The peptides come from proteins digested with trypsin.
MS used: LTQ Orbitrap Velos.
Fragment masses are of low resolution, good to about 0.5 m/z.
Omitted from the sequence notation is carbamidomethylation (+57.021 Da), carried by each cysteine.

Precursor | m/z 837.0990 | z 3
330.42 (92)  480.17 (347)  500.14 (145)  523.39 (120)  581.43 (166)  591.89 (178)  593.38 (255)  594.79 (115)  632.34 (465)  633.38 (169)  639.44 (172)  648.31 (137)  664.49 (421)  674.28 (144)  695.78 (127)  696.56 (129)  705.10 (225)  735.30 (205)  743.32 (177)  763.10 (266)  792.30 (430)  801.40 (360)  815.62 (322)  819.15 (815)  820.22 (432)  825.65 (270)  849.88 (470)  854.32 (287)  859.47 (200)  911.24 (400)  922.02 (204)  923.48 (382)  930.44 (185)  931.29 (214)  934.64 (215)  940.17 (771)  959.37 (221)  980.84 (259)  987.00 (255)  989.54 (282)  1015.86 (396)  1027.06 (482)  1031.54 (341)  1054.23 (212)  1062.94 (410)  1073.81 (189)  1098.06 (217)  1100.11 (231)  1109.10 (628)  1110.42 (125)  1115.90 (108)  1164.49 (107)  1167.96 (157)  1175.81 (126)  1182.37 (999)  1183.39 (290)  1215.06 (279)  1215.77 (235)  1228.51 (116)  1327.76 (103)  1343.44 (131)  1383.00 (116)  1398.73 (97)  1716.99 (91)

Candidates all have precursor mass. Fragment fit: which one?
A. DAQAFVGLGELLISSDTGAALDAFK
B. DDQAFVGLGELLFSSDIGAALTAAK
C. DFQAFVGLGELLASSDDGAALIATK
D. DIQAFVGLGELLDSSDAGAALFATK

Answer: A
Matched b and y ion counts: 18 for A, 2 for B, 1 for C and 2 for D.

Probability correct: 0.99
Ion assignments: y4 480.17, y12++ 591.89, y5 593.38, b6 632.34, b6 iso1 633.38, y13-H2O++ 639.44, y13++ 648.31, y6 or b13++ 664.49, y14++ 705.10, y7 735.30, y8 792.30, y17++ 854.32, b9 or b17++ 859.47, y18++ 911.24, b19++ 923.48, y19-H2O++ 930.44, b20++ 959.37, b21++ 1015.86, y21++ 1062.94, y22++ 1098.06, b24++ or y12 1182.37, b13 1327.76